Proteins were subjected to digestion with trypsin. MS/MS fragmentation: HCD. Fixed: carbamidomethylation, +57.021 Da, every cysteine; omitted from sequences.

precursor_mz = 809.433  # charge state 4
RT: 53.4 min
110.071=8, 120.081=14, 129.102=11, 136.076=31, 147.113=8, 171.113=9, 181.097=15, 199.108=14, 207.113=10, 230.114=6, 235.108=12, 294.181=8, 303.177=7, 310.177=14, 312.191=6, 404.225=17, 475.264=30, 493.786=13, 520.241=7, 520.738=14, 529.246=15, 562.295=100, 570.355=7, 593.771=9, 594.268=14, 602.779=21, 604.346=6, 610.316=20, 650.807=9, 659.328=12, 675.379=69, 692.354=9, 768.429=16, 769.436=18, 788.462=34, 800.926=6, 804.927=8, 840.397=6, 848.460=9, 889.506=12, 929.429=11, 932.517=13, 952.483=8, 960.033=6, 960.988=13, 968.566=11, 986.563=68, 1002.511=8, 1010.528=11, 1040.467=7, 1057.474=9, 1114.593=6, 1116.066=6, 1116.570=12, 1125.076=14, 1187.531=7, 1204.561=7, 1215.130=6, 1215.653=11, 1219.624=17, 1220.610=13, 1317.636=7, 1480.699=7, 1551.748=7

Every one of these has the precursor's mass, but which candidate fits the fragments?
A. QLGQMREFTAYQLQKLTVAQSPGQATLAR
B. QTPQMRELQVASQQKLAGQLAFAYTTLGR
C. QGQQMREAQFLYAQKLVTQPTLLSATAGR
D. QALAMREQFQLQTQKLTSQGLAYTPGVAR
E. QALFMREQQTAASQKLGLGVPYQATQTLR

Answer: C, QGQQMREAQFLYAQKLVTQPTLLSATAGR.

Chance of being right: 99%
What each peak is:
* 562.295 = y(6)
* 675.379 = y(7)
* 986.563 = y(10)
* 788.462 = y(8)
* 136.076 = Imm-Y
* 475.264 = y(5)
* 602.779 = b(10)^2+
* 769.436 = y(21)^3+
* 404.225 = y(4)
* 529.246 = b(9)^2+
* 181.097 = PT-H2O internal
* 120.081 = Imm-F
* 199.108 = PT internal
* 520.738 = b(9)-NH3^2+
* 1125.076 = b(19)^2+
* 594.268 = b(10)-NH3^2+
* 493.786 = y(10)^2+
* 960.988 = b(16)^2+
* 1116.570 = b(19)-NH3^2+
* 889.506 = y(9)
* 235.108 = YA internal
* 659.328 = b(11)^2+
* 1215.653 = y(12)
* 968.566 = y(10)-H2O
* 1010.528 = b(17)^2+
* 929.429 = b(8)
* 207.113 = YA-CO internal
* 593.771 = b(10)-H2O^2+
* 171.113 = PT-CO internal
* 650.807 = b(11)-NH3^2+
* 1057.474 = b(9)
* 952.483 = b(16)-NH3^2+
* 804.927 = p-H2O^4+
* 294.181 = PTL-H2O internal
* 1040.467 = b(9)-NH3
* 520.241 = b(9)-H2O^2+
* 1204.561 = b(10)
* 303.177 = y(3)
* 1317.636 = b(11)
* 1187.531 = b(10)-NH3
* 1551.748 = b(13)
* 1480.699 = b(12)
* 840.397 = b(14)^2+
* 1116.066 = b(19)-H2O^2+
* 1215.130 = b(21)-H2O^2+
* 230.114 = TQ internal
* 312.191 = PTL internal